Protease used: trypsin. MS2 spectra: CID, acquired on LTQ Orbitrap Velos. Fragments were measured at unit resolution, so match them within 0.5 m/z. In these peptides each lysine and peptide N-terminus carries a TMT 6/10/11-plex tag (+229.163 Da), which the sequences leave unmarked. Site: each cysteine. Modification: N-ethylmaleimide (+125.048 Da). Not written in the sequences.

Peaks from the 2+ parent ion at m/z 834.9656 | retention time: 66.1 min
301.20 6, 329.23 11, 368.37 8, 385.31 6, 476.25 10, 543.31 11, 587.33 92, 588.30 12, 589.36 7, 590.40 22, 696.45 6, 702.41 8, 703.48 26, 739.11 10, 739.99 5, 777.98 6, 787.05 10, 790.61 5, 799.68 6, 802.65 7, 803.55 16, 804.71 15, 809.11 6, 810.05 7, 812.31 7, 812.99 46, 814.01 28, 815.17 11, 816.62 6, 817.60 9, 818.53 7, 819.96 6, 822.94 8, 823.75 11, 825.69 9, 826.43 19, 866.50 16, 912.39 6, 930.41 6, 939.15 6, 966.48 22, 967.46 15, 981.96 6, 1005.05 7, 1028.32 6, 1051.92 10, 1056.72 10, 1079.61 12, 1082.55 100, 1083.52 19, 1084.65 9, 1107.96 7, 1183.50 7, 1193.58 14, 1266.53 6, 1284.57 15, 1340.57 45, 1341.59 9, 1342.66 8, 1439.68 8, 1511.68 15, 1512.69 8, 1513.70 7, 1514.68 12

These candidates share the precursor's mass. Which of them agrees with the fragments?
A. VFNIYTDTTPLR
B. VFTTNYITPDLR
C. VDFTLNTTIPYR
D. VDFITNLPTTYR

A

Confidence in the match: secure, 99%
Peak labels:
a1	301.20
b1	329.23
y3	385.31
b2	476.25
y5	587.33
y5+i	588.30
b3	590.40
y6	702.41
b4	703.48
y7	803.55
b5	866.50
y8	966.48
y9	1079.61
b7	1082.55
b7+i	1083.52
b8	1183.50
y10	1193.58
b9-H2O	1266.53
b9	1284.57
y11	1340.57
y11+i	1341.59